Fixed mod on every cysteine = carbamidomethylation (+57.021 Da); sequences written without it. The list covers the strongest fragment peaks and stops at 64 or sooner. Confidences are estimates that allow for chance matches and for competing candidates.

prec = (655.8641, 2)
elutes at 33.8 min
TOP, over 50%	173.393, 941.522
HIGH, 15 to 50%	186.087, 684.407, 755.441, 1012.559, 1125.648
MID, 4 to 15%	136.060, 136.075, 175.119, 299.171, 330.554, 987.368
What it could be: {"GQIAWAPVIAER": 0.99}
Modifications: none | Elemental formula: C60H95N17O16 | Backbone bonds with an ion: 6 of 11 | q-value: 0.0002 | Source protein: Lipoprotein LpqB (FEAC_19450, A0A0D8FST7) | Organism: Ferrimicrobium acidiphilum | Neutral mass: 1309.714 Da | Stretches of unproven order: G1-Q2, P7-E11
Matched peaks:
175.119: y1
186.087: b2
299.171: b3
684.407: y6
755.441: y7
941.522: y8
1012.559: y9
1125.648: y10

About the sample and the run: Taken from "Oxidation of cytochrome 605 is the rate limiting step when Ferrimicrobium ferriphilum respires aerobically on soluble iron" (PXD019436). Taxon: Ferrimicrobium acidiphilum DSM 19497. Enzyme: trypsin. Instrument = Orbitrap Fusion; fragmentation = HCD.